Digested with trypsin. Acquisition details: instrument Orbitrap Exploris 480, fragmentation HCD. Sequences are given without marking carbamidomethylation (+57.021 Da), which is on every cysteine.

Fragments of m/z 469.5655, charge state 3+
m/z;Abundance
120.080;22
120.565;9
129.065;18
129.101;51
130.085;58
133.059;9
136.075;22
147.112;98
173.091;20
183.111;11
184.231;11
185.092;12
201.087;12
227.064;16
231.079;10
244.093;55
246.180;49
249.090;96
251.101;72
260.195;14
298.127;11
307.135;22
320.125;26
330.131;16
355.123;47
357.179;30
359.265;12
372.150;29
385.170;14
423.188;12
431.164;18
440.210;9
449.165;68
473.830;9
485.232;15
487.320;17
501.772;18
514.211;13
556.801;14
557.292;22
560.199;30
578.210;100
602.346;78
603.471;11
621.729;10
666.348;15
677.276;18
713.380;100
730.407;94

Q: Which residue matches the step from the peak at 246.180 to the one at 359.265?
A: The spacing of 113.085 matches leucine or isoleucine (L/I), whose residue mass is 113.084.

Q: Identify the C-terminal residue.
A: It is lysine (K).

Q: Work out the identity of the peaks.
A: y1 147.112 | y2 246.180 | y3 359.265 | y4 487.320 | y5 602.346 | y6 730.407 | b2 249.090 | b3 320.125 | b4 449.165 | b5 578.210 | b6 677.276 | y1-H2O 129.101 | y1-NH3 130.085 | y6-NH3 713.380 | b2-CH4SO 185.092 | b2-H2O 231.079 | b4-CH4SO 385.170 | b4-H2O 431.164 | b5-CH4SO 514.211 | b5-H2O 560.199 | int(TA) 173.091 | int(AE) 201.087 | int(QD) 244.093 | int(QDQ) 372.150 | int(QDQI) 485.232

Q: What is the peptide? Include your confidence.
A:
  M[+15.9949]TAEEVQDQIVK	99%